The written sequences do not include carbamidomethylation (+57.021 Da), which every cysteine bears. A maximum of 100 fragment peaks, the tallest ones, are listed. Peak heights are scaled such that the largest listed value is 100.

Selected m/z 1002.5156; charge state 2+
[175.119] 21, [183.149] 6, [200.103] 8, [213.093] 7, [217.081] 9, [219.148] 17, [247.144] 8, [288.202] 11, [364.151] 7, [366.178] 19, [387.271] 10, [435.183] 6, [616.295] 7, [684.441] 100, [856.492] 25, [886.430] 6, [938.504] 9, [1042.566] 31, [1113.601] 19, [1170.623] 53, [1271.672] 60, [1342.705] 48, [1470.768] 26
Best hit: VFTDAQATGAWGDPTVVLR (very high, 99%)
Matched intensity: 88% | Backbone bonds with an ion: 12 of 18 | Precursor neutral mass: 2003.017 Da | Order not shown by the fragments: V1-F2, T3-A5, G12-D13, P14-V16
Assignments: 175.119 = y1 | 288.202 = y2 | 387.271 = y3 | 684.441 = y6 | 856.492 = y8 | 1042.566 = y9 | 1113.601 = y10 | 1170.623 = y11 | 1271.672 = y12 | 1342.705 = y13 | 1470.768 = y14 | 247.144 = b2 | 219.148 = a2 | 200.103 = int AQ | 217.081 = int TD | 364.151 = int FTD

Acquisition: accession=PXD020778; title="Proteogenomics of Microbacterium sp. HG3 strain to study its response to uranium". Species: Microbacterium sp. The peptides come from proteins digested with trypsin. Measurements were performed with Q Exactive HF as the instrument.